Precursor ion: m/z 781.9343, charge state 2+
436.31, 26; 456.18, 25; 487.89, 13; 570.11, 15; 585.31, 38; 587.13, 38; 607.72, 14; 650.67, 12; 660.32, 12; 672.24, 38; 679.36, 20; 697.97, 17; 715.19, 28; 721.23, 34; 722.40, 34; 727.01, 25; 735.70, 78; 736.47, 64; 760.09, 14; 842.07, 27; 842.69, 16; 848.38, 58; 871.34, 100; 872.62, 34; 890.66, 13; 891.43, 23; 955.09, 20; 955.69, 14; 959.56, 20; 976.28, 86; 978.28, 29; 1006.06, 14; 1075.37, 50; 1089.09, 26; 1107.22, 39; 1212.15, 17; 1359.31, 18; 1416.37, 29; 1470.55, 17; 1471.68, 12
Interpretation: MLFSELGLSEPVLK
Certainty: high
Formula: C72H119N15O21S | Precursor mass error: +7.3 ppm | Explained intensity: 22% | Backbone bonds with an ion: 5 of 13 | Protein match: DEAD/DEAH box helicase domain protein (Amuc_2025, B2UP64) | Location: 1-14 | Protein's organism: Akkermansia muciniphila | Order not fixed by the main ion series: M1-L6, G7-L8, P11-L13
Labelled peaks: 456.18 [y4]; 585.31 [y5]; 672.24 [y6]; 721.23 [b6]; 760.09 [b7-H2O]; 891.43 [b8]; 978.28 [b9]; 1107.22 [b10]; 1416.37 [b13]

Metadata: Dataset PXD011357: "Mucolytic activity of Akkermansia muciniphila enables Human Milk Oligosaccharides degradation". organism=Akkermansia muciniphila ATCC BAA-835. Recorded for this sample: strain: Muc T (ATCC BAA-835); material: cells; genotype: wild type; medium: basal medium with 0.5% purified mucin; time: 15 h. Protease used: trypsin. These are CID spectra acquired on LTQ Orbitrap. MS2 resolution: low (0.5 m/z tolerance).